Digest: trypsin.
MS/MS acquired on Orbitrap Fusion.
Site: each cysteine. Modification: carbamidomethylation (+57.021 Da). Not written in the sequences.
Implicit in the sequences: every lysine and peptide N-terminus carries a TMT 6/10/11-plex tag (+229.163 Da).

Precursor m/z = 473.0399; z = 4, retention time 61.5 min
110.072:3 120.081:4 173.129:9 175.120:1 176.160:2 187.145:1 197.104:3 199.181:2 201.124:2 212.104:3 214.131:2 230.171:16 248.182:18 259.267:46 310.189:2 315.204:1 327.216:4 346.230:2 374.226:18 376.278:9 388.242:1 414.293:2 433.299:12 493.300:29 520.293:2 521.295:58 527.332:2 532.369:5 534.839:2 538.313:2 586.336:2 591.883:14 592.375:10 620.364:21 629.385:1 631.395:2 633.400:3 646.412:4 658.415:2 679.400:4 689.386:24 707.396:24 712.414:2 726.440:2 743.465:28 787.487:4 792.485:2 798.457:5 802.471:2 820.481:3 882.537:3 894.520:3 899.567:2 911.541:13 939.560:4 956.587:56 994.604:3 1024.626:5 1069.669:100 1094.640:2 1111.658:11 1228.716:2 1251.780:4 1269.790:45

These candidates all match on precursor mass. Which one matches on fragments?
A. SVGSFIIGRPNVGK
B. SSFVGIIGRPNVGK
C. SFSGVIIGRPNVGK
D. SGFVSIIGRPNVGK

D
A count of matched b and y ions gives 12 for A, 12 for B, 12 for C and 16 for D.

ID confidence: 99%
Ions assigned:
* 376.278 = y1
* 433.299 = y2
* 532.369 = y3
* 646.412 = y4
* 743.465 = y5
* 899.567 = y6
* 956.587 = y7
* 1069.669 = y8
* 591.883 = y9 2+
* 1269.790 = y10
* 374.226 = b2
* 521.295 = b3
* 620.364 = b4
* 707.396 = b5
* 820.481 = b6
* 679.400 = b11 2+
* 629.385 = y4-NH3
* 726.440 = y5-NH3
* 882.537 = y6-NH3
* 939.560 = y7-NH3
* 1251.780 = y10-H2O
* 689.386 = b5-H2O
* 802.471 = b6-H2O
* 346.230 = a2
* 493.300 = a3
* 792.485 = a6
* 173.129 = int(SI-CO)
* 201.124 = int(SI)
* 212.104 = int(PN)
* 214.131 = int(GR)
* 327.216 = int(IGR)
* 120.081 = Imm-F
* 230.171 = whole tag